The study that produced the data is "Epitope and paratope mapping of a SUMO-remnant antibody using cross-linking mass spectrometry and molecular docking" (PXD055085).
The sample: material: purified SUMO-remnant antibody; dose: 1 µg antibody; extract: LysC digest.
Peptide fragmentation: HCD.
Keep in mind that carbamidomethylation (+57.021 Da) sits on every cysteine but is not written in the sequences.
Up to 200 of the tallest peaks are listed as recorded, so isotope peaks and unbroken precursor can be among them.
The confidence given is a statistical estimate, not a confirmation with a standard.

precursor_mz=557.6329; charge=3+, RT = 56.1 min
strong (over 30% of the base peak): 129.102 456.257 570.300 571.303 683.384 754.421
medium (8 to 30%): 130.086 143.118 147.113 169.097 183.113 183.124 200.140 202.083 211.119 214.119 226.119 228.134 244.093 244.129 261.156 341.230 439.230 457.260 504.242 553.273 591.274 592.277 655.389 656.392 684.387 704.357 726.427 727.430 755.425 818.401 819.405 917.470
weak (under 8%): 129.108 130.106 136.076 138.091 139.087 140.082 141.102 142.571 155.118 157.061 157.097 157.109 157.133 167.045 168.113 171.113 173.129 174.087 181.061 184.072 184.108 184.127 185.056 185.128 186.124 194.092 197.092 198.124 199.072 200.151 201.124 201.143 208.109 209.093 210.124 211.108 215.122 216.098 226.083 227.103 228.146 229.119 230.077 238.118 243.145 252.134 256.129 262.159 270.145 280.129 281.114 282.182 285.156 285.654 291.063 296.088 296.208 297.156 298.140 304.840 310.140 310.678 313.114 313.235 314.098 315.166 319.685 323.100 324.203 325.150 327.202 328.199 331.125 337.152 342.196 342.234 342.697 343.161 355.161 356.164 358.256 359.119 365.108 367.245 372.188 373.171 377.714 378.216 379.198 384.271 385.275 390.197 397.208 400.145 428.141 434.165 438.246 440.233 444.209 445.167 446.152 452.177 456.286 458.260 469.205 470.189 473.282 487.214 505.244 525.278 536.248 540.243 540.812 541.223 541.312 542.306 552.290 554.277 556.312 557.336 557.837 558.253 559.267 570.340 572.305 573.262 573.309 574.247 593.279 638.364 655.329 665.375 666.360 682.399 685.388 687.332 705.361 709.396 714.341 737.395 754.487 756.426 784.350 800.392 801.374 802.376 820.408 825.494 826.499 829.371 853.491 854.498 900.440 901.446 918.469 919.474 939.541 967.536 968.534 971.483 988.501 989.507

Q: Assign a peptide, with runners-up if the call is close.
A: RAIDNLAVNLSNENK
Est. probability: 0.99

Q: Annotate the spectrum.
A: b5 (570.30); b4 (456.26); b7 (754.42); b6 (683.38); y1-H2O (129.10); b5 iso1 (571.30); y5 (591.27); a6 (655.39); y2 (261.16); y7 (818.40); internal-NL-CO (200.14); b7 iso1 (755.43); a7 (726.43); b6 iso1 (684.39); internal-VN (214.12); b2-NH3 (211.12); b4 iso1 (457.26); b4-NH3 (439.23); internal-SN (202.08); y6 (704.36); y1 (147.11); internal-NL (228.13); internal-AV-CO (143.12); y8 (917.47); a7 iso1 (727.43); b3 (341.23); y4 (504.24); a6 iso1 (656.39); internal-NE (244.09); b5-NH3 (553.27); y2-NH3 (244.13); internal-LS-H2O (183.11); y7 iso1 (819.41); y1-NH3 (130.09); y5 iso1 (592.28); a3 (313.24); b2 (228.15); y3-H2O (372.19); b6^2+ (342.20); y7-NH3 (801.37); internal-SNE (331.13); y8 iso1 (918.47); b8 (853.49); b7^2+ (377.71); b5 iso2 (572.31); b9 (967.54); internal-AV (171.11); internal-NE-H2O (226.08); b5^2+ (285.65); a8 (825.49); internal-NLS-H2O (297.16); y3 (390.20); internal-AI-CO (157.13); y8-NH3 (900.44); b9 iso1 (968.53); y6 iso1 (705.36); a2 (200.15); b8 iso1 (854.50); a5 (542.31); b7 iso2 (756.43); b5-NH3 iso1 (554.28); internal-LS-CO (173.13); internal-AVN (285.16); internal-DN (230.08); b6^2+ iso1 (342.70); b7^2+ iso1 (378.22); b6 iso2 (685.39); y2-H2O (243.15); internal-SN-H2O (184.07); internal-NLS (315.17); b3-NH3 (324.20); b7-NH3 (737.40); y9 (988.50); y2 iso1 (262.16); internal-LS (201.12); b4-NH3 iso1 (440.23); y3-NH3 (373.17); internal-NE-CO (216.10); b6-NH3 (666.36); b4 iso2 (458.26); y4-NH3 (487.21); y7-NH3 iso1 (802.38); y7 iso2 (820.41); y5-NH3 (574.25); b6-H2O (665.38); internal-VNL (327.20); y8-NH3 iso1 (901.45); y9 iso1 (989.51); internal-IDN (343.16); internal-VN-CO (186.12); y6-NH3 (687.33); internal-AI (185.13); y1-H2O iso1 (130.11); b3 iso1 (342.23); internal-SNEN (445.17); y8 iso2 (919.47); y5 iso2 (593.28); a8 iso1 (826.50); internal-NL-CO iso1 (201.14); internal-SNE-H2O (313.11); y9-NH3 (971.48); internal-LSNE (444.21); y4 iso1 (505.24); b10^2+ (540.81); b10^2+ iso1 (541.31); internal-ID (229.12); b4-H2O (438.25); b5-H2O (552.29); internal-SN-CO (174.09); b5 iso3 (573.31); internal-VN iso1 (215.12); y5-H2O (573.26); y7-H2O (800.39); a9 (939.54)